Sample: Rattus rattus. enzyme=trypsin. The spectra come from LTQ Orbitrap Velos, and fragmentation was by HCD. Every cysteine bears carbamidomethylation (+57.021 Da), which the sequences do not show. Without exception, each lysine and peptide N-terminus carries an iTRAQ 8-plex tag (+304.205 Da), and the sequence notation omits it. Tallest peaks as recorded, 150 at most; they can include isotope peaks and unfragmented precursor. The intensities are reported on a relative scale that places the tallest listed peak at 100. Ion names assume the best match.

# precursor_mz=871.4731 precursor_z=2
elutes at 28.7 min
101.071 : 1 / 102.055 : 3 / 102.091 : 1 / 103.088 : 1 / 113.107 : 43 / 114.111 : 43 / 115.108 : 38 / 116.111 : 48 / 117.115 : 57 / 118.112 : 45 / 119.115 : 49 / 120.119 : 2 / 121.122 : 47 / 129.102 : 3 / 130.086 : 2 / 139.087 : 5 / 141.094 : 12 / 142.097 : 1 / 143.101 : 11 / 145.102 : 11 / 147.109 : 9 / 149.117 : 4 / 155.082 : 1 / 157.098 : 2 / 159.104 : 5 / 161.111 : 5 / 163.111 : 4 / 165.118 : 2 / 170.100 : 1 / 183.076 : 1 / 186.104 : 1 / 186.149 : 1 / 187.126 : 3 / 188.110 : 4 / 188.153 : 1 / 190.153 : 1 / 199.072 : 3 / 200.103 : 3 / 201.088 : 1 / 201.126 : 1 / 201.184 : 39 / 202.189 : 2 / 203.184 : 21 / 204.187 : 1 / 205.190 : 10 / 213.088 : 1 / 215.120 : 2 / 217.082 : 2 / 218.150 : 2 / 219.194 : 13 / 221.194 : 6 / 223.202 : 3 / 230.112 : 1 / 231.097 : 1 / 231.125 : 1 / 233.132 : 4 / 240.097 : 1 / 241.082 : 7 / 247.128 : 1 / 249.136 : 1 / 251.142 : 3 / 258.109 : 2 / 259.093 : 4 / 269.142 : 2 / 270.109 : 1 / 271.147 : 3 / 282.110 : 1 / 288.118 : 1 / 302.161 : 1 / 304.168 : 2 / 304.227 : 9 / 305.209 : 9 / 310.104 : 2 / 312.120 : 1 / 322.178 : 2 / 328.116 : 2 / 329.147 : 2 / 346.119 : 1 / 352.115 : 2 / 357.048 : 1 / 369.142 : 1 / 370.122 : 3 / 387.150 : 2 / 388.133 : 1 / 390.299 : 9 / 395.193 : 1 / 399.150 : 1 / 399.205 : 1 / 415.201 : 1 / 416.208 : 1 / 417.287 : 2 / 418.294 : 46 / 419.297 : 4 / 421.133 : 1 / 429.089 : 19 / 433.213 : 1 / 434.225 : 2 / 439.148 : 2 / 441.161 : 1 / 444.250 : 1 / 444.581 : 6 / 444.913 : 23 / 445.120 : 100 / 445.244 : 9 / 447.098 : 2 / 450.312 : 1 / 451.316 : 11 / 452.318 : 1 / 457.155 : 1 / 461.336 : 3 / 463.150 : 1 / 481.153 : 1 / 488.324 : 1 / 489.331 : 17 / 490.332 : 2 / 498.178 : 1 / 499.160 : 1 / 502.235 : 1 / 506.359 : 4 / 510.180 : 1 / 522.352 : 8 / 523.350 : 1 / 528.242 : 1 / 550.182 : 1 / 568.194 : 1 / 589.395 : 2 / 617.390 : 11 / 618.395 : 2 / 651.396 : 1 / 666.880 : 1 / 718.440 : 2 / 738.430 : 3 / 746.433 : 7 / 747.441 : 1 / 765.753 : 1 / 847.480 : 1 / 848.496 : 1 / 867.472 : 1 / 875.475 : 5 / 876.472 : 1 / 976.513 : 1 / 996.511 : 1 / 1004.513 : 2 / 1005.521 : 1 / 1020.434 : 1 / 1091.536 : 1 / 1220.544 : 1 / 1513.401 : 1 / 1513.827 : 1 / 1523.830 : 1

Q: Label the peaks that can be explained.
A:
451.32	y1
522.35	y2
651.40	y3
738.43	y4
867.47	y5
996.51	y6
418.29	b1
489.33	b2
617.39	b3
746.43	b4
875.48	b5
1004.51	b6
1091.54	b7
390.30	a1
461.34	a2
589.40	a3
718.44	a4
847.48	a5
976.51	a6
270.11	internal-SEA-H2O
288.12	internal-SEA
328.12	internal-EES-H2O
329.15	internal-AQE
346.12	internal-EES
369.14	internal-QEE-H2O
370.12	internal-EEE-H2O
387.15	internal-QEE
388.13	internal-EEE
101.07	imm. Q
102.06	imm. E
305.21	tag ion
113.11	tag reporter
114.11	tag reporter
115.11	tag reporter
116.11	tag reporter
117.12	tag reporter
118.11	tag reporter
119.12	tag reporter
120.12	tag reporter
121.12	tag reporter
419.30	b1 isotope
452.32	y1 isotope
490.33	b2 isotope
523.35	y2 isotope
618.40	b3 isotope
747.44	b4 isotope
848.50	a5 isotope
876.47	b5 isotope
1005.52	b6 isotope

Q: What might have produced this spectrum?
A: LAQEEESEAK
Probability: 99%

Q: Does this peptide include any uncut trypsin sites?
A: None present.

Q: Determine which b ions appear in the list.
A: b1, b2, b3, b4, b5, b6 and b7.

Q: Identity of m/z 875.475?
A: m/z 875.475: b5, the first 5 residues (LAQEE), charge 1+.